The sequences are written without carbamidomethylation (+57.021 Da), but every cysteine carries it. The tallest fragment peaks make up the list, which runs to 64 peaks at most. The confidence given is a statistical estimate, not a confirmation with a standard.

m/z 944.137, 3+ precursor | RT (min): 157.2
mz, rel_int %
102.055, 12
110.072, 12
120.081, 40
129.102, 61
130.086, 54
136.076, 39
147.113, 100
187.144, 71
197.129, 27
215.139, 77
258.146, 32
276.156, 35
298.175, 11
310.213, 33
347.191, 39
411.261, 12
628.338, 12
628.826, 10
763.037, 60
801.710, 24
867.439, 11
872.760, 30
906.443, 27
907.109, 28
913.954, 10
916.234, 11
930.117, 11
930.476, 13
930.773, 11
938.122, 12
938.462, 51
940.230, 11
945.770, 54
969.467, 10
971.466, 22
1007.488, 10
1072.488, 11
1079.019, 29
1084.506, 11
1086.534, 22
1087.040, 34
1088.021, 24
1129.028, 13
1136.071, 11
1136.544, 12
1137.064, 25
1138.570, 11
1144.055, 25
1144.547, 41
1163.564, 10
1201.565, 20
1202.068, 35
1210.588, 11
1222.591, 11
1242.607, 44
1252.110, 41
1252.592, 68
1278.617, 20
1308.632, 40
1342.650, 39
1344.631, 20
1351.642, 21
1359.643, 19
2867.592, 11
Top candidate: ITITN[Deamidated]DQNRLTPEEIERMVNDAEK [30%]; alternatively ITITNDQNRLTPEEIERMVN[Deamidated]DAEK [20%]; alternatively ITITNDQN[Deamidated]RLTPEEIERMVNDAEK [20%]; alternatively ITITNDQ[Deamidated]NRLTPEEIERMVNDAEK [15%]
Protein match: Endoplasmic reticulum chaperone BiP (HSPA5, P11021) | Location: 524-547 | Observed mass: 2829.389 Da
Annotated peaks for the first candidate: y1+ (147.113), b2+ (215.139), a2+ (187.144), y1-H2O+ (129.102), y1-NH3+ (130.086), p-NH3+++ (938.462), b21++ (1242.607), y19++ isotope (1144.547), y22++ (1308.632), b23++ (1342.650), y3+ (347.191), y20++ isotope (1202.068), y2+ (276.156), y18++ isotope (1087.040), b3-H2O+ (310.213), y2-H2O+ (258.146), y22+++ (872.760), b2-H2O+ (197.129), y23+++ (906.443), y19++ (1144.055), y18++ (1086.534), y20++ (1201.565), p-H2O+++ (938.122), imm E (102.055), b4-H2O+ (411.261)

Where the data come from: The specimen is from Homo sapiens. The sample: method: Q Exactive, LC-MS/MS. Enzyme used for proteolysis: trypsin. The fragments were produced by HCD.